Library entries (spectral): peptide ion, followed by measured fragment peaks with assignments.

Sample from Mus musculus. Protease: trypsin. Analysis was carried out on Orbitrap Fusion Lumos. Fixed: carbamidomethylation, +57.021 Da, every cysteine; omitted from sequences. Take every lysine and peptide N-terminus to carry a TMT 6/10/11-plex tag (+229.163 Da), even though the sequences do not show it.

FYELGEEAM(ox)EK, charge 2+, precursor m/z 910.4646
120.081	3	imm. F
133.043	2	?
136.076	6	imm. Y
138.055	3	?
159.092	5	?
173.150	5	?
175.119	3	?
176.160	4	?
186.153	4	?
187.072	4	internal-GE
187.108	5	?
188.160	9	?
229.167	2	?
230.171	100	whole tag
248.181	8	?
260.205	3	?
273.213	6	?
293.114	3	internal-YE
301.208	2	?
301.244	3	?
349.244	17	a1
376.277	24	y1
377.240	31	b1
448.277	3	?
505.319	10	y2
512.308	9	a2
540.303	17	b2
576.336	9	?
581.317	3	?
588.356	11	y3-CH4SO
623.826	6	?
641.351	13	a3
659.394	10	y4-CH4SO
669.346	39	b3
674.350	3	?
688.346	3	?
695.409	3	?
723.403	11	?
754.434	4	a4
782.430	13	b4
788.437	6	y5-CH4SO
822.472	7	?
835.447	10	?
839.451	10	b5
878.465	10	parent-CH4SO^2
917.482	2	y6-CH4SO
940.499	7	a6
951.514	11	?
968.494	13	b6
974.500	12	y7-CH4SO
1034.552	3	?
1052.561	7	?
1069.543	3	a7
1087.584	7	y8-CH4SO
1097.536	13	b7
1168.573	7	b8
1216.627	4	y9-CH4SO
1225.589	2	?
1251.610	4	b9-CH4SO
1379.686	3	y10-CH4SO
1380.674	3	?
1597.795	2	?
1598.795	5	?
1601.811	3	?
Reliability: firm, 99%

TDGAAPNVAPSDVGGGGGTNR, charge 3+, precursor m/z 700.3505
136.076	3	?
141.103	4	?
157.097	5	internal-VG
167.082	6	internal-PS-H2O
175.119	17	y1
184.108	7	internal-PN-CO
185.092	5	internal-PS
212.103	34	internal-PN
230.171	52	whole tag
248.181	6	?
266.150	10	?
272.136	5	y2-NH3
282.109	7	internal-PSD-H2O
283.177	6	?
287.192	5	?
300.120	22	internal-PSD
301.208	4	?
311.172	5	internal-PNV
345.197	7	?
371.193	7	?
376.277	20	?
399.188	4	internal-PSDV
422.260	4	?
446.246	15	b2
458.282	8	?
478.257	7	?
503.268	6	b3
505.318	4	?
506.322	5	?
546.310	12	a4
559.349	6	?
574.304	46	b4
586.340	11	?
587.344	37	?
593.351	11	?
617.346	15	a5
618.297	10	y7
620.347	4	?
644.339	4	?
645.342	100	b5
658.293	4	y8-NH3
668.352	14	?
672.433	6	?
675.318	35	y8
721.448	4	?
774.386	28	y9
779.399	5	?
808.482	6	?
828.442	11	a7
856.437	64	b7
889.413	10	y10
895.427	5	?
927.515	3	a8
955.505	8	b8
976.444	15	y11
1026.542	8	b9
1037.590	3	?
1055.489	7	y12-H2O
1056.477	6	y12-NH3
1073.498	51	y12
1144.533	8	y13
1241.616	8	?
1242.611	8	?
1244.617	7	?
Reliability: firm, 99%